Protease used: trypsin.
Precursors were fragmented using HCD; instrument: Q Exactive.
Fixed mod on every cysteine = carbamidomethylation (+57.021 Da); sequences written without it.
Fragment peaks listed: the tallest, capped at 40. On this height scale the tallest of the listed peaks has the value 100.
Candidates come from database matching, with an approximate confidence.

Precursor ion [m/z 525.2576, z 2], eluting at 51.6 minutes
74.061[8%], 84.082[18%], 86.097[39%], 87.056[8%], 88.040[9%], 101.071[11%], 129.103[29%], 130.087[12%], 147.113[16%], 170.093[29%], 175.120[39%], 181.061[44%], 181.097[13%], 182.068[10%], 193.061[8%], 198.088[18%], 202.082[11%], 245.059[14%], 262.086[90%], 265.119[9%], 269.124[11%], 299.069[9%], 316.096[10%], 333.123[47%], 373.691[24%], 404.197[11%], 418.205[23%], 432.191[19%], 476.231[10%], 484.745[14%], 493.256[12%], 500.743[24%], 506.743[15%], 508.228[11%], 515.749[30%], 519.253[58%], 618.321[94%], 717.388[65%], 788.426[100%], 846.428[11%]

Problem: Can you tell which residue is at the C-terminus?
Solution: Arginine, R.

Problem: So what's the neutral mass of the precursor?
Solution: The calculation (m/z − 1.00728) × 2 returns 1048.501 Da.

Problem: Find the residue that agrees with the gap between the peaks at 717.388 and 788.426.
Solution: Gap 71.038: alanine (A), residue mass 71.037.

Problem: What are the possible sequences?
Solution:
  NM[Oxidation]AVVTGADR 99%

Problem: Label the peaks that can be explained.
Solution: 74.061 immonium T, 87.056 a1, 88.040 immonium D, 175.120 y1, 198.088 b2-CH4SO, 245.059 b2-NH3, 262.086 b2, 269.124 b3-CH4SO, 316.096 b3-NH3, 333.123 b3, 404.197 a4, 418.205 y4, 432.191 b4, 493.256 parent-CH4SO++, 519.253 y5, 618.321 y6, 717.388 y7, 788.426 y8

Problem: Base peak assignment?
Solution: The peak at m/z 788.426 belongs to y8, i.e. the last 8 residues (AVVTGADR), charge 1+.

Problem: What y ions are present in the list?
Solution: y1, y4, y5, y6, y7 and y8.

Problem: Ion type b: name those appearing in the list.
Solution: b2, b3 and b4.